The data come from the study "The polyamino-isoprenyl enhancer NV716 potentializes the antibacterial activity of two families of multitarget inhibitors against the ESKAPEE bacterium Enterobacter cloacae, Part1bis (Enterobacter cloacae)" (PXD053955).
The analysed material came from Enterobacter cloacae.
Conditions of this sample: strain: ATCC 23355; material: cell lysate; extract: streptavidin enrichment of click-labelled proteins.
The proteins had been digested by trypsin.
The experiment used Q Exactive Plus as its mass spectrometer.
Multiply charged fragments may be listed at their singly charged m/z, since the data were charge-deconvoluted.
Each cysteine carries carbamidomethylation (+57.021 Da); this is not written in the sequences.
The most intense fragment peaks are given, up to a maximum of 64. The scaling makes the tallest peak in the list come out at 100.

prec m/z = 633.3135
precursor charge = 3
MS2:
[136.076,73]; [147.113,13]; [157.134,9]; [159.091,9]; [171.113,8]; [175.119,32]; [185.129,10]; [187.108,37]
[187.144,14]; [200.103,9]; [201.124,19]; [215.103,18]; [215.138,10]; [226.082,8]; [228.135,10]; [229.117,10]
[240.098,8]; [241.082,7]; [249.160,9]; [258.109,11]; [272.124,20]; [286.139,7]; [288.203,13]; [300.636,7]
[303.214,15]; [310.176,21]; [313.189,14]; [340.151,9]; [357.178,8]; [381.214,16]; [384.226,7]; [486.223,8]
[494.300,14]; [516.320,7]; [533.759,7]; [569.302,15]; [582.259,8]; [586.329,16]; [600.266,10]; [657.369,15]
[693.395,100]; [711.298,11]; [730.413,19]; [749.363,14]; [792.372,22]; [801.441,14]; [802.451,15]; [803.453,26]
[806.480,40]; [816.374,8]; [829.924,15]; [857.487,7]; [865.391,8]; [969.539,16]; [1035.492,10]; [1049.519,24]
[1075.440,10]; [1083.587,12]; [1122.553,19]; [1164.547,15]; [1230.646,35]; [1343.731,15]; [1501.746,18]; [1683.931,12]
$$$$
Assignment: QEVENQSNYIAQLAYK
Confidence: confident, 99%
Modified residues: none | Mass error: -1.6 ppm | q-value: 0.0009 | Precursor neutral mass: 1896.919 Da
Peak assignments: {"147.113": "y1 +K", "310.176": "y2 +Y", "381.214": "y3 +A", "494.300": "y4 +L", "693.395": "y6 +AQ", "806.480": "y7 +I", "969.539": "y8 +Y", "1083.587": "y9 +N", "258.109": "b2 +QE", "357.178": "b3 +V", "486.223": "b4 +E", "600.266": "b5 +N", "240.098": "b2-H2O", "241.082": "b2-NH3", "340.151": "b3-NH3", "582.259": "b5-H2O", "711.298": "b6-NH3", "1075.440": "b9-NH3", "313.189": "internal-IAQ", "384.226": "internal-AQLA", "136.076": "immonium Y"}